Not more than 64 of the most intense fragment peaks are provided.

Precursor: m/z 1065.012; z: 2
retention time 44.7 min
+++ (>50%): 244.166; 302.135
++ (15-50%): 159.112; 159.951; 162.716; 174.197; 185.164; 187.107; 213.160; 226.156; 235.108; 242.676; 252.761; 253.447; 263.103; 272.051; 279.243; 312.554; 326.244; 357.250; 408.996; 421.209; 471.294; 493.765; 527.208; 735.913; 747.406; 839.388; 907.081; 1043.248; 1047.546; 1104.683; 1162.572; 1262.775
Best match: SVDFLNYQDSNVFENLPK (firm, 99%)
Modifications: none
Chemical formula: C96H141N23O32
Cleavages seen: 9 of 17
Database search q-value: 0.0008
From protein: Secretion system C-terminal sorting domain-containing protein (Fjoh_1269, A5FKG0)
Protein positions: 437-454
Taxon: Flavobacterium johnsoniae
Termini: one end was not made by the enzyme
Peak labels: 159.11 -> a2 | 187.11 -> b2 | 226.16 -> y2-H2O | 235.11 -> internal DF-CO | 244.17 -> y2 | 263.10 -> internal DF | 302.14 -> b3 | 357.25 -> y3 | 471.29 -> y4 | 747.41 -> y6 | 839.39 -> b7 | 1047.55 -> y9 | 1162.57 -> y10

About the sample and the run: Source organism: Flavobacterium johnsoniae UW101. Experimental condition: strain: UW101; extract: SDS-PAGE gel bands, trypsin digest. Protease used: trypsin. Instrument for these spectra: Orbitrap Fusion Lumos.